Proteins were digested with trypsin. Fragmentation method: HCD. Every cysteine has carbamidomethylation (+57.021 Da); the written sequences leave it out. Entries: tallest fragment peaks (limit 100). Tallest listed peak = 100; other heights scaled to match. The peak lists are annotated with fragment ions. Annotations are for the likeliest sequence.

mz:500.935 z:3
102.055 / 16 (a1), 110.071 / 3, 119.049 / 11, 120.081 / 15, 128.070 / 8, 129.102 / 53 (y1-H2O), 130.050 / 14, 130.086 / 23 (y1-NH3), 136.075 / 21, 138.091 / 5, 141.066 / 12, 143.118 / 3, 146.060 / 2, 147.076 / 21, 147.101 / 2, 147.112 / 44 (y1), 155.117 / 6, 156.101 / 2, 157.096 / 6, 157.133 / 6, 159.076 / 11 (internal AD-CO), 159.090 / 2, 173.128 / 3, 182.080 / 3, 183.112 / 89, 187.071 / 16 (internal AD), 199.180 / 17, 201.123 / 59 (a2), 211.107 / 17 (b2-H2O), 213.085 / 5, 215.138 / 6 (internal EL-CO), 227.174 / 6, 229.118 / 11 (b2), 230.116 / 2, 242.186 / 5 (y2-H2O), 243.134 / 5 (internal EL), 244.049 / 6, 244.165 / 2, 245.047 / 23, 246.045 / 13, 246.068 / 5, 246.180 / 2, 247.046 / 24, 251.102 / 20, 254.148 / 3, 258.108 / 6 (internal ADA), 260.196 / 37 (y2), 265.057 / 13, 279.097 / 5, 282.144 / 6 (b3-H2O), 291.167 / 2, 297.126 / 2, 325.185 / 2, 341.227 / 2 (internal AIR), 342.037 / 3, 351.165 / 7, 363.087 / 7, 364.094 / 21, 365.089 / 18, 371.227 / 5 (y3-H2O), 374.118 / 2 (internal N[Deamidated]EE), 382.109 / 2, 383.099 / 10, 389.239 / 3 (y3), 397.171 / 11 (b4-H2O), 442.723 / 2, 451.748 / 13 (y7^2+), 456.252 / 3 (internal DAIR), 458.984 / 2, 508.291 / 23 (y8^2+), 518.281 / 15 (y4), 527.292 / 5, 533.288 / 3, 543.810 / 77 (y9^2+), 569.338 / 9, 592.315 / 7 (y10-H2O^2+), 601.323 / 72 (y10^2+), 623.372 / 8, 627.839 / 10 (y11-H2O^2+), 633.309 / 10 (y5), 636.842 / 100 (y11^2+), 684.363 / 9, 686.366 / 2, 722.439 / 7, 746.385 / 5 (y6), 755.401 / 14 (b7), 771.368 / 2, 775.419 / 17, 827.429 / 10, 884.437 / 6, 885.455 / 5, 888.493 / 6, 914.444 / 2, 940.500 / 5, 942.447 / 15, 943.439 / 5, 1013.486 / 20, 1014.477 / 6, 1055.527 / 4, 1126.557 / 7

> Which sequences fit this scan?
EVADAIRLN[Deamidated]EELK
Posterior probability: 99%